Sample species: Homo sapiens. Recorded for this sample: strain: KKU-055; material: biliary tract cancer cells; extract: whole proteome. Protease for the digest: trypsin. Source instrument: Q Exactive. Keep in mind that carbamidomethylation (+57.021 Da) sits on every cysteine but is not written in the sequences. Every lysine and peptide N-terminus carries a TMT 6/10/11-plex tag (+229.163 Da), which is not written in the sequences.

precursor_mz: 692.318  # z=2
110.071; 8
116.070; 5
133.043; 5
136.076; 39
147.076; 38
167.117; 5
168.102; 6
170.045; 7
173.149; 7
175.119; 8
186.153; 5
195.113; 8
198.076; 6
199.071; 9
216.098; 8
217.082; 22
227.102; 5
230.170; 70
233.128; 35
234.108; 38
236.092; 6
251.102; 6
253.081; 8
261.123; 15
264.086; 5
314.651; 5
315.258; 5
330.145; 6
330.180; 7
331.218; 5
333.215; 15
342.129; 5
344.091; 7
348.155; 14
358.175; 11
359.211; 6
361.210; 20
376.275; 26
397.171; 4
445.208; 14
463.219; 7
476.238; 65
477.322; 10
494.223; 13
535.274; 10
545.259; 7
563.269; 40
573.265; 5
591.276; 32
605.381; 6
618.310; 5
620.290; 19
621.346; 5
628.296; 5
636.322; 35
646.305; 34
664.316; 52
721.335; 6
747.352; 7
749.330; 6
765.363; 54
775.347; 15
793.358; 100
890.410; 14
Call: MDSTEPPYSQ
Conf.: firm, 99%
Other contenders: none found
Mods: only the fixed ones
Cleavage: one end was not made by the enzyme
Matched peaks: 136.076 = Y immonium | 147.076 = y1 | 167.117 = int. PP-28 | 195.113 = int. PP | 216.098 = y2-18 | 217.082 = y2-17 | 227.102 = int. EP | 230.170 = intact tag | 233.128 = int. PY-28 | 234.108 = y2 | 251.102 = int. YS | 261.123 = int. PY | 330.145 = int. PYS-18 | 333.215 = a1 | 348.155 = int. PYS | 358.175 = int. PPY | 361.210 = b1 | 397.171 = y3 | 445.208 = int. PPYS | 476.238 = b2 | 494.223 = y4 | 535.274 = a3 | 545.259 = b3-18 | 563.269 = b3 | 573.265 = y5-18 | 591.276 = y5 | 636.322 = a4 | 646.305 = b4-18 | 664.316 = b4 | 765.363 = a5 | 775.347 = b5-18 | 793.358 = b5 | 890.410 = b6